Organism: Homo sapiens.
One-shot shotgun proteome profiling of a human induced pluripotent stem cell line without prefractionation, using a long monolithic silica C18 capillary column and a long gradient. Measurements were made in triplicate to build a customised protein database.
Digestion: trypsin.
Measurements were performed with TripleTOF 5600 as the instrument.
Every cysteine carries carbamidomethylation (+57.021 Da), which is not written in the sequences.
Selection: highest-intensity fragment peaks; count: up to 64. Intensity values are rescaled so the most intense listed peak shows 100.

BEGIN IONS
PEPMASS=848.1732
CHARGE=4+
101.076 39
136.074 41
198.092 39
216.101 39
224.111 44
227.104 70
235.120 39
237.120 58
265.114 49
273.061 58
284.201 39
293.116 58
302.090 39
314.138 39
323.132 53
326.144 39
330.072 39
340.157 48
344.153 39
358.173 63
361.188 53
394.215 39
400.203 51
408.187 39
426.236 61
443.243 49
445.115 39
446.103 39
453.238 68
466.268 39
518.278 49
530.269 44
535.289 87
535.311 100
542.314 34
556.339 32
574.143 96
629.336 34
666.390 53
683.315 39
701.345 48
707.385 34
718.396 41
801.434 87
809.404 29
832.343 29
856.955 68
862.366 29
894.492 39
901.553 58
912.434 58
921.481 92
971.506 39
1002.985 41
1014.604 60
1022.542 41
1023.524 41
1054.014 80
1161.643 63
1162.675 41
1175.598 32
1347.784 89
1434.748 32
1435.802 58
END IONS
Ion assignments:
- y(5), 535.289
- y(8) +RPL, 901.553
- y(9) +L, 1014.604
- y(11) +WF, 1347.784
- y(14)²⁺ +MFS, 856.955
- y(15)²⁺ +E, 921.481
- b(5), 358.173
- y(5)-NH3, 518.278
- b(5)-H2O, 340.157
- b(6)-H2O, 453.238
- imm(Y), 136.074
Assignment: AAGGTLLGVSSQGGQTYEMFSWFLRPLPGPHK
Match probability: 60%
Other possibilities: none of these 40%
Neutral mass: 3388.664 Da